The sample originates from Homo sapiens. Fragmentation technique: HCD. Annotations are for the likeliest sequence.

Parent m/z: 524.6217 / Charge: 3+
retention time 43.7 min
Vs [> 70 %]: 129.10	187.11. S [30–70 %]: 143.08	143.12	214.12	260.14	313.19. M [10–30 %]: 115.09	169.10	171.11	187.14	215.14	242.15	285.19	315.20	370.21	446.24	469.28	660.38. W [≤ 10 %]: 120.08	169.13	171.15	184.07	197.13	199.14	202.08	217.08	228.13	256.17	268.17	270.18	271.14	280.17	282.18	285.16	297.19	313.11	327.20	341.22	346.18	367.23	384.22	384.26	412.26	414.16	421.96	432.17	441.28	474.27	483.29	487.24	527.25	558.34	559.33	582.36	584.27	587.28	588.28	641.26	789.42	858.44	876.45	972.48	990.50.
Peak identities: y2 +PA at 187.11; y3 +K at 315.20; y4 +M at 446.24; y5 +I at 559.33; y5++ at 280.17; y6 +T at 660.38; y7 +E at 789.42; y8 +S at 876.45; y9 +N at 990.50; b2 +AA at 143.08; b3 +A at 214.12; b4 +V at 313.19; b5 +V at 412.26; b6 +G at 469.28; b7 +I at 582.36; y2-H2O at 169.10; y3-H2O at 297.19; y8-H2O at 858.44; y9-H2O at 972.48; y9-NH3++ at 487.24; a2 at 115.09; a4 at 285.19; a5 at 384.26; a6 at 441.28; int(AV-CO) at 143.12; int(AV) at 171.11; int(VV-CO) at 171.15; int(NS-H2O) at 184.07; int(TI-CO) at 187.14; int(TI-H2O) at 197.13; int(VV) at 199.14; int(NS) at 202.08; int(TI) at 215.14; int(SE) at 217.08; int(IN) at 228.13; int(AAV) at 242.15; int(VVG) at 256.17; int(MK) at 260.14; int(AVV) at 270.18; int(GIN) at 285.16; int(AVVG) at 327.20; int(AAVV) at 341.22; int(TIM) at 346.18; int(VGIN) at 384.22; int(NSET) at 432.17; int(TIMK) at 474.27
Plausible peptides:
- AAAVVGINSETIMKPA (firm, 99%)
Modified residues: none; Theoretical neutral mass: 1570.8389 Da; Matched intensity: 82%; Protein's organism: Homo sapiens; Measured neutral mass: 1570.843 Da